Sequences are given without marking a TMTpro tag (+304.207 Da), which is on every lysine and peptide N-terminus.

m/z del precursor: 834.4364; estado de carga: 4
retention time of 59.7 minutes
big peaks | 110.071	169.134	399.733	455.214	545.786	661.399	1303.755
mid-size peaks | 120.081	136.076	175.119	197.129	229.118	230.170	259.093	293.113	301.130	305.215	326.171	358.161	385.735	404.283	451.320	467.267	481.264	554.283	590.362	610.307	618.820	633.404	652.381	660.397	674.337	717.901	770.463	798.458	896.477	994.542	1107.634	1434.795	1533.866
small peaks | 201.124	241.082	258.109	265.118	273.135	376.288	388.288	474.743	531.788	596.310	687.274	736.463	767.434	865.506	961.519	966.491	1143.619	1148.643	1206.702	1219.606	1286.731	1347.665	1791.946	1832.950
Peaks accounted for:
mz,ion
175.119,y1
736.463,y3
865.506,y4
994.542,y5
1107.634,y6
1206.702,y7
1303.755,y8
652.381,y8²⁺
1434.795,y9
717.901,y9²⁺
1533.866,y10
767.434,y10²⁺
1791.946,y12
896.477,y12²⁺
404.283,b1
590.362,b2
661.399,b3
798.458,b4
399.733,b4²⁺
961.519,b5
481.264,b5²⁺
545.786,b6²⁺
1219.606,b7
610.307,b7²⁺
1347.665,b8
674.337,b8²⁺
1286.731,y8-NH3
376.288,a1
633.404,a3
770.463,a4
169.134,int. PV-CO
197.129,int. PV
201.124,int. VE-CO
229.118,int. VE
241.082,int. EE-H2O
258.109,int. EQ
259.093,int. EE
265.118,int. YE-CO
273.135,int. HY-CO
293.113,int. YE
301.130,int. HY
326.171,int. PVE
358.161,int. VEE
455.214,int. PVEE
554.283,int. PVEEV
110.071,Imm-H
136.076,Imm-Y
305.215,whole tag
Peptide candidates: {"VWAHYEEQPVEEVMPVLEEKER": "firm, 99%"}
Mods: only the fixed ones
Elemental formula: C138[13C]14H234N32[15N]4O45S
Theoretical neutral mass: 3333.7201 Da
Backbone bonds with an ion: 18 of 21
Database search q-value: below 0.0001
Protein match: Staphylococcal nuclease domain-containing protein 1 (SND1, Q7KZF4)
Position in protein: 657-678
Order taken from the database: P9-V10, K20-E21

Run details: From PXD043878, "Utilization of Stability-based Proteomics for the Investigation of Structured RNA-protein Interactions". The material is from Homo sapiens. Recorded for this sample: strain: LNCaP; material: nuclear lysate. enzyme=trypsin. Mass spectrometer: Orbitrap Exploris 480. Fragmentation method: HCD.